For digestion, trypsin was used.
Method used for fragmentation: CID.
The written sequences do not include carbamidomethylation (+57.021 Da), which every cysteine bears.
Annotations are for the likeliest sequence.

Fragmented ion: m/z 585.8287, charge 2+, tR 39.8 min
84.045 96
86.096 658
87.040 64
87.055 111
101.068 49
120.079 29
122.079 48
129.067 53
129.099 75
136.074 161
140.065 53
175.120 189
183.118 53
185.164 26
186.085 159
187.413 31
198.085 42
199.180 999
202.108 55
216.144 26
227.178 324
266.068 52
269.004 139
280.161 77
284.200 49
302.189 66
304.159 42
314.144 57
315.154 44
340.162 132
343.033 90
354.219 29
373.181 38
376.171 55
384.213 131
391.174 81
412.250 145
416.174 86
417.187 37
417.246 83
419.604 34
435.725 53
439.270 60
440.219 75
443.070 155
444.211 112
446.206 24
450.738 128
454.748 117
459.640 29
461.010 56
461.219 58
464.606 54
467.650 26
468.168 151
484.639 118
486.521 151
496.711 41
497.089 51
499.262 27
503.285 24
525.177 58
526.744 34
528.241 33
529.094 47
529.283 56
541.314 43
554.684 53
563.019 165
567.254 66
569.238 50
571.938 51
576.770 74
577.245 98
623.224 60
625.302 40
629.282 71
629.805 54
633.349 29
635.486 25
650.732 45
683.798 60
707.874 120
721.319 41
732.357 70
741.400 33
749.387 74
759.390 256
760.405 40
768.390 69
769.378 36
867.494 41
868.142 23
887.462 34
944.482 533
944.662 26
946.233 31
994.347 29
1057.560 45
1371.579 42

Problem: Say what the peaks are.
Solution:
mz,ion
175.120,y1
304.159,y2
417.246,y3
759.390,y6
887.462,y7
944.482,y8
1057.560,y9
529.283,y9++
227.178,b2
284.200,b3
412.250,b4
867.494,b8
741.400,y6-H2O
435.725,y7-NH3++
199.180,a2
314.144,internal GQQ
84.045,imm(E-H2O)
86.096,imm(L/I)

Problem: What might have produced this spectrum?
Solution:
#1 IIGQQDVIER (prob. 99%)

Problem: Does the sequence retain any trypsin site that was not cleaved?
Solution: Missed cleavages: none.